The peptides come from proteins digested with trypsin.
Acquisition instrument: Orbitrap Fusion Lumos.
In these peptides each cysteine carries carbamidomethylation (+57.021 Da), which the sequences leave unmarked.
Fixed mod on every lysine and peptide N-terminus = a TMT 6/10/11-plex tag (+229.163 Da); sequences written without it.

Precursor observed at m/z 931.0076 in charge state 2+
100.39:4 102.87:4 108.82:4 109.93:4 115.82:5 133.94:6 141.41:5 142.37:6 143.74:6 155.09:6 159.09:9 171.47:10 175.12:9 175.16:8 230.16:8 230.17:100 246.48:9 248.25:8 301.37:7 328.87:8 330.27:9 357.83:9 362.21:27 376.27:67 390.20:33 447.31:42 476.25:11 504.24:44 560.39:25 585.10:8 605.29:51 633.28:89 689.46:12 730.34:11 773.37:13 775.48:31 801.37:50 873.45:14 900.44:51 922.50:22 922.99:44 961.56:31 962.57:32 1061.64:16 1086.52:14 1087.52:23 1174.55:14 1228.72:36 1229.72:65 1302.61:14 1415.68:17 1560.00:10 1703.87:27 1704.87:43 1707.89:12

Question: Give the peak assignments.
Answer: 376.27 y1, 447.31 y2, 560.39 y3, 775.48 y5, 961.56 y6, 1228.72 y9, 390.20 b1, 504.24 b2, 633.28 b3, 730.34 b4, 801.37 b5, 900.44 b6, 1086.52 b7, 362.21 a1, 476.25 a2, 605.29 a3, 773.37 a5, 922.50 parent-NH3^2+, 159.09 imm W, 230.17 whole tag, 922.99 parent-NH3^2+ isotope, 962.57 y6 isotope

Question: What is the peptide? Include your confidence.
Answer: CNEPAVWSQLAK [0.99]

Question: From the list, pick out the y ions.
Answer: y1, y2, y3, y5, y6 and y9.

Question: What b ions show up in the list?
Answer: b1, b2, b3, b4, b5, b6 and b7.

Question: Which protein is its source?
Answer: Clathrin heavy chain (CLTC, A0ABI7Z5T9), residues 1102 to 1113.

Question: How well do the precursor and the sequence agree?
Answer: The error is +2.0 ppm, given a calculated m/z of 931.0058.